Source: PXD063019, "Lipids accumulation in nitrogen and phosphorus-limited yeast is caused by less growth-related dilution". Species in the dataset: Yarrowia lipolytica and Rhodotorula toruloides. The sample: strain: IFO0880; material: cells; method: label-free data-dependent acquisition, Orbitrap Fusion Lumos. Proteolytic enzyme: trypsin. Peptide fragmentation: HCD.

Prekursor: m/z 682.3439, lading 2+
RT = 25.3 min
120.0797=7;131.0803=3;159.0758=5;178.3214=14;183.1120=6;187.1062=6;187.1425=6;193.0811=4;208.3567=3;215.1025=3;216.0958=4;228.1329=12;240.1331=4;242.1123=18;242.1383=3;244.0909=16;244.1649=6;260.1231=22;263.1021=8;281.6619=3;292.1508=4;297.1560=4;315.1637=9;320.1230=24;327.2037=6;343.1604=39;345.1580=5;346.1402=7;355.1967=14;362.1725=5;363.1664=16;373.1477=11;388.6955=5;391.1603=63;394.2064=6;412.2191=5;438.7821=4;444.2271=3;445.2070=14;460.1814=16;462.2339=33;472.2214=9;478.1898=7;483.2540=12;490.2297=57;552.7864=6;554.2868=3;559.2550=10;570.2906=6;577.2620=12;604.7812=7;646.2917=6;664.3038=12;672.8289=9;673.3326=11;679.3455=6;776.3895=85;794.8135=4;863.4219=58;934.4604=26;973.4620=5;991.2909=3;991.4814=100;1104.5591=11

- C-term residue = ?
  Arginine (R).

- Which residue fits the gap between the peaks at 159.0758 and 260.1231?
  The step is 101.0473; threonine (T) has residue mass 101.0477 and matches it.

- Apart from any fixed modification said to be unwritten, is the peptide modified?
  The answer is no.

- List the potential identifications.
  SATLGASPSSTTAGR
Assignment confidence: 99%
Alternative assignments: none found

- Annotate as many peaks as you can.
  a2 at 131.0803; b2 at 159.0758; internal GAS at 216.0958; b3-H2O at 242.1123; b3 at 260.1231; internal ASPS at 343.1604; b4-H2O at 355.1967; y8²⁺ at 388.6955; b5-H2O at 412.2191; b6-H2O at 483.2540; y12²⁺ at 552.7864; b7-H2O at 570.2906; p-H2O²⁺ at 673.3326; y7 at 679.3455; y8 at 776.3895; y9 at 863.4219; y10 at 934.4604; y11-H2O at 973.4620; y11 at 991.4814; y12 at 1104.5591

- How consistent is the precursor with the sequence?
  Taking 682.3442 as the calculated m/z, the error equals -0.5 ppm.